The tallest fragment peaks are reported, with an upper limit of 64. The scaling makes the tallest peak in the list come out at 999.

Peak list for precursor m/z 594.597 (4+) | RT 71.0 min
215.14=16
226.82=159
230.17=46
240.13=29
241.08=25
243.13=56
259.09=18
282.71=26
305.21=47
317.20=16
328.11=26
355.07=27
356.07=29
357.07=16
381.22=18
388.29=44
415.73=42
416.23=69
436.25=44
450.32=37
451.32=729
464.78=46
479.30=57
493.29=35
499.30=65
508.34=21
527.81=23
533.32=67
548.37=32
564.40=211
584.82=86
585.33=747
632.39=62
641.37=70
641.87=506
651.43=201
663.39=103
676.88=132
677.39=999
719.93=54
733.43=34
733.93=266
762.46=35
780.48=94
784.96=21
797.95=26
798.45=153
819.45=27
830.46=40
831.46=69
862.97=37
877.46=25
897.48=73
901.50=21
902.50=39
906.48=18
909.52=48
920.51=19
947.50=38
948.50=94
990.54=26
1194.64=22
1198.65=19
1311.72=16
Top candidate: [TMTpro]-MEK[TMTpro]GDLALEESLK[TMTpro], probability 99%
Elemental formula: C86[13C]21H182N18[15N]6O32S
Share of listed intensity explained: 70%
Backbone bonds with an ion: 11 of 12
Protein's organism: Bdellovibrio bacteriovorus
Order not shown by the fragments: E2-K3
Peak assignments:
215.14=16 = internal LE-CO
226.82=159 = ?
230.17=46 = ?
240.13=29 = ?
241.08=25 = internal EE-H2O
243.13=56 = internal LE
259.09=18 = internal EE
282.71=26 = y2++
305.21=47 = intact tag
317.20=16 = ?
328.11=26 = ?
355.07=27 = ?
356.07=29 = ?
357.07=16 = ?
381.22=18 = ?
388.29=44 = ?
415.73=42 = ?
416.23=69 = ?
436.25=44 = b1+
450.32=37 = ?
451.32=729 = y1+
464.78=46 = ?
479.30=57 = ?
493.29=35 = ?
499.30=65 = b3++
508.34=21 = ?
527.81=23 = b4++
533.32=67 = ?
548.37=32 = ?
564.40=211 = y2+
584.82=86 = ?
585.33=747 = b5++
632.39=62 = ?
641.37=70 = ?
641.87=506 = b6++
651.43=201 = y3+
663.39=103 = ?
676.88=132 = ?
677.39=999 = b7++
719.93=54 = ?
733.43=34 = ?
733.93=266 = b8++
762.46=35 = y4-H2O+
780.48=94 = y4+
784.96=21 = ?
797.95=26 = ?
798.45=153 = b9++
819.45=27 = ?
830.46=40 = ?
831.46=69 = ?
862.97=37 = b10++
877.46=25 = ?
897.48=73 = b11-H2O++
901.50=21 = ?
902.50=39 = ?
906.48=18 = b11++
909.52=48 = y5+
920.51=19 = ?
947.50=38 = ?
948.50=94 = ?
990.54=26 = ?
1194.64=22 = ?
1198.65=19 = ?
1311.72=16 = ?

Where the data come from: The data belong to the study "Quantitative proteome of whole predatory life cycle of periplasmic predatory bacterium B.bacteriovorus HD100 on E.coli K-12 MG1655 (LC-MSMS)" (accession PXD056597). The sample was prepared from Bdellovibrio bacteriovorus HD100. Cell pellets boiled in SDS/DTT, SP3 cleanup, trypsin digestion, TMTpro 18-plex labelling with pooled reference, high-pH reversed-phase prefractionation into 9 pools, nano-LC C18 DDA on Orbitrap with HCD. Conditions of this sample: strain: HD100 and K-12 MG1655; material: cell pellet; genotype: wild type; medium: Ca/HEPES buffer. For digestion, trypsin was used. The mass spectrometer used for acquisition was Orbitrap Fusion Lumos.